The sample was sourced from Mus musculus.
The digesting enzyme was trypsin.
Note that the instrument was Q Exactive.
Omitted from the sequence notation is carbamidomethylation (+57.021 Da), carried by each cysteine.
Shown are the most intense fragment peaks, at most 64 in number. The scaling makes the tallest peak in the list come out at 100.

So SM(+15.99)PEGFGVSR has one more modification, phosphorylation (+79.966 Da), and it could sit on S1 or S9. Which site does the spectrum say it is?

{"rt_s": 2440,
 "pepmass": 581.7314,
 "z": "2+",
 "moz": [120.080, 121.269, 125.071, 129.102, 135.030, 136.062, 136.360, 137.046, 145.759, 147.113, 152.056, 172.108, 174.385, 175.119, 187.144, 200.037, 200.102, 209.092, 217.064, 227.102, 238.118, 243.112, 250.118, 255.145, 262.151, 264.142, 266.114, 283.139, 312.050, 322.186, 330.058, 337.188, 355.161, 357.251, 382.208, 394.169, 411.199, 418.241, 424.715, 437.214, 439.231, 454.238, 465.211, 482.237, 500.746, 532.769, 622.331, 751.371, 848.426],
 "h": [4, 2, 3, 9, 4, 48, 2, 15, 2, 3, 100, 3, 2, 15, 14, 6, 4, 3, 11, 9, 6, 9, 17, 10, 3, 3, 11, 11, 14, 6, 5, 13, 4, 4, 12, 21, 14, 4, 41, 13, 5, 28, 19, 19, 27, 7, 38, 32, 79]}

The observation of y8^2 at 424.715, y6 at 622.331 and y8 at 848.426 is consistent with S1 and inconsistent with S9. The residue carrying it is S1: S(+79.97)M(+15.99)PEGFGVSR.

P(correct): 0.99
Peak labels: y1 175.119 | y2 262.151 | y4 418.241 | y6 622.331 | y7 751.371 | y8 848.426 | y8^2 424.715 | b2-H3PO4 217.064 | immonium F 120.080